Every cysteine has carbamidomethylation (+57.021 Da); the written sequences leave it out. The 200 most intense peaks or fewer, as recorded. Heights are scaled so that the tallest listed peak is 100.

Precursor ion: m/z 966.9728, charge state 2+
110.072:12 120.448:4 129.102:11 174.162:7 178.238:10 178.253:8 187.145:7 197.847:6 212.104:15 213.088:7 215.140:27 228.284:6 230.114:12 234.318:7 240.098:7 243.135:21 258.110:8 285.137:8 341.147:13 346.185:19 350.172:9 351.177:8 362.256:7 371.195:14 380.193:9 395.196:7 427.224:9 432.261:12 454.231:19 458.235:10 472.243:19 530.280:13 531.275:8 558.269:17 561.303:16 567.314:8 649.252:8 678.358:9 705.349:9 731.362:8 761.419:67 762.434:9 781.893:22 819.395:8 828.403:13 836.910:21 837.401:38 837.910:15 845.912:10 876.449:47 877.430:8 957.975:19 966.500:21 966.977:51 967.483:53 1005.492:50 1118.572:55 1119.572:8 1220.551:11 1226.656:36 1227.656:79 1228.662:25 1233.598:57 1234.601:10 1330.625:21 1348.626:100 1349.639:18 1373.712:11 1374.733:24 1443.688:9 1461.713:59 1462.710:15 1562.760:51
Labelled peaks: 129.10 -> y1-H2O, 212.10 -> internal-QT-H2O, 215.14 -> a2, 230.11 -> internal-QT, 240.10 -> internal-EQ-H2O, 243.14 -> b2, 258.11 -> internal-EQ, 371.20 -> b3, 432.26 -> y3, 454.23 -> b4-H2O, 472.24 -> b4, 561.30 -> y4, 567.31 -> b5-H2O, 731.36 -> y12++, 761.42 -> y6, 781.89 -> y13++, 836.91 -> y14-H2O++, 837.40 -> y14-NH3++, 837.91 -> y14-NH3++ isotope, 845.91 -> y14++, 876.45 -> y7, 957.98 -> prec-H2O++, 966.98 -> prec++, 967.48 -> prec++ isotope, 1005.49 -> y8, 1118.57 -> y9, 1119.57 -> y9 isotope, 1233.60 -> y10, 1234.60 -> y10 isotope, 1330.63 -> y11-H2O, 1348.63 -> y11, 1349.64 -> y11 isotope, 1443.69 -> y12-H2O, 1461.71 -> y12, 1462.71 -> y12 isotope, 1562.76 -> y13
Candidate: LEQTLDDLEDSLEREK (99%)
Theoretical neutral mass: 1931.9324 Da | Error: -0.7 ppm | Bonds covered: 11 of 15 | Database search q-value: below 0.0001 | Observed mass: 1931.931 Da | Order not shown by the fragments: L1-E2, S11-L12, R14-K16

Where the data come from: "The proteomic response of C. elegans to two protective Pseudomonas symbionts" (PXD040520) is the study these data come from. Derived from Caenorhabditis elegans. Experimental condition: material: whole body; genotype: wild type; treatment: Pseudomonas lurida MYb11; time: 12 h post L4 (young adult); medium: peptone-free medium plates. Digestion of the proteins employed trypsin. Mass spectrometer: Orbitrap Fusion Lumos. Fragmentation method: HCD.